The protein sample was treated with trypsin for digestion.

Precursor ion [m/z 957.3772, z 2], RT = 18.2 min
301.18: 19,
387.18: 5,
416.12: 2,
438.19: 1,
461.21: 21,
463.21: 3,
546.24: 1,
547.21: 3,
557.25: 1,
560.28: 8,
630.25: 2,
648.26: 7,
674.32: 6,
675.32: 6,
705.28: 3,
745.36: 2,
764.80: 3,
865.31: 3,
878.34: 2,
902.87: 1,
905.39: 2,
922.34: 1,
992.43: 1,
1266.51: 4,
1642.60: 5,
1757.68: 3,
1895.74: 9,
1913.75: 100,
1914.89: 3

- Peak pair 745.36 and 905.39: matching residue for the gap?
  The gap equals 160.03 and corresponds to cysteine (C) with carbamidomethylation, which has a residue mass of 160.03.

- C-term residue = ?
  Lysine, symbol K.

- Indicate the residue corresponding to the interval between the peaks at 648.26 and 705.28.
  Between the peaks lies a gap of 57.02, matching glycine (G), for which the residue mass is 57.02.

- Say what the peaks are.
  301.18: y3 +PGK
461.21: y4 +C[Carbamidomethyl]
560.28: y5 +V
674.32: y6 +N
745.36: y7 +A
905.39: y8 +C[Carbamidomethyl]
992.43: y9 +S
1266.51: y12 +GC[Carbamidomethyl]G
1642.60: y15 +DC[Carbamidomethyl]T
878.34: y16++ +L
387.18: b4
547.21: b5 +C[Carbamidomethyl]
648.26: b6 +T
705.28: b7 +G
865.31: b8 +C[Carbamidomethyl]
922.34: b9 +G
630.25: b6-H2O

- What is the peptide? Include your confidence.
  SALDC[Carbamidomethyl]TGC[Carbamidomethyl]GSC[Carbamidomethyl]ANVC[Carbamidomethyl]PGK (99%)

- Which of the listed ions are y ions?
  y3, y4, y5, y6, y7, y8, y9, y12, y15 and y16.

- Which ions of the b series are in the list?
  b4, b5, b6, b7, b8 and b9.

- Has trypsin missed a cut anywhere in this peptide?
  Missed cleavages: none.